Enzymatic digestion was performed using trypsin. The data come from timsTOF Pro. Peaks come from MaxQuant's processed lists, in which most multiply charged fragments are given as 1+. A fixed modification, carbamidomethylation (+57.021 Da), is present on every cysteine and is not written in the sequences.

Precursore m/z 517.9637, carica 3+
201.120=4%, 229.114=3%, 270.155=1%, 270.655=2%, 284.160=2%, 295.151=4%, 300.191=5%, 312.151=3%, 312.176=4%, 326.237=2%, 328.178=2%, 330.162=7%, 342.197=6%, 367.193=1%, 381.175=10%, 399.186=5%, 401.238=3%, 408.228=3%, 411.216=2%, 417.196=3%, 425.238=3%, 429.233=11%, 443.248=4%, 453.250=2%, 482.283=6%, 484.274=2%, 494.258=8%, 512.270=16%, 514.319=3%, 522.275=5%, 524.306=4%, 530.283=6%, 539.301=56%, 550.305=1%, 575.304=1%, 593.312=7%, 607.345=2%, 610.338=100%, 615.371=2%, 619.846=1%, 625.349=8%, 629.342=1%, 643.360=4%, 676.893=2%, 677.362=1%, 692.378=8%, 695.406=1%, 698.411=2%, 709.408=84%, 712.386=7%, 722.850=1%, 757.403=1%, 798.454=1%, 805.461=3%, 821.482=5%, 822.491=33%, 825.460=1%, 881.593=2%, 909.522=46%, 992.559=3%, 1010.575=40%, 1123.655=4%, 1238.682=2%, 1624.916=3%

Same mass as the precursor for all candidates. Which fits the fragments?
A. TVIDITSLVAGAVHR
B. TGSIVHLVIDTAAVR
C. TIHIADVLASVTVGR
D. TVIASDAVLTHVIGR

A
Tally of matched b and y ions: 15 for A, 0 for B, 0 for C and 4 for D.

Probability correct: 99%
Explained peaks:
- 201.12: b2+
- 270.16: y5++
- 295.15: y2-NH3+
- 300.19: int SLV
- 312.18: y2+
- 330.16: int DIT
- 401.24: a4+
- 417.20: int DITS
- 429.23: b4+
- 443.25: int IDIT
- 482.28: y4+
- 522.28: y5-NH3+
- 524.31: b5-H2O+
- 539.30: y5+
- 593.31: y6-NH3+
- 610.34: y6+
- 615.37: a6+
- 619.85: y12++
- 625.35: b6-H2O+
- 643.36: b6+
- 692.38: y7-NH3+
- 709.41: y7+
- 712.39: b7-H2O+
- 805.46: y8-NH3+
- 822.49: y8+
- 825.46: b8-H2O+
- 909.52: y9+
- 992.56: y10-H2O+
- 1010.58: y10+
- 1123.66: y11+
- 1238.68: y12+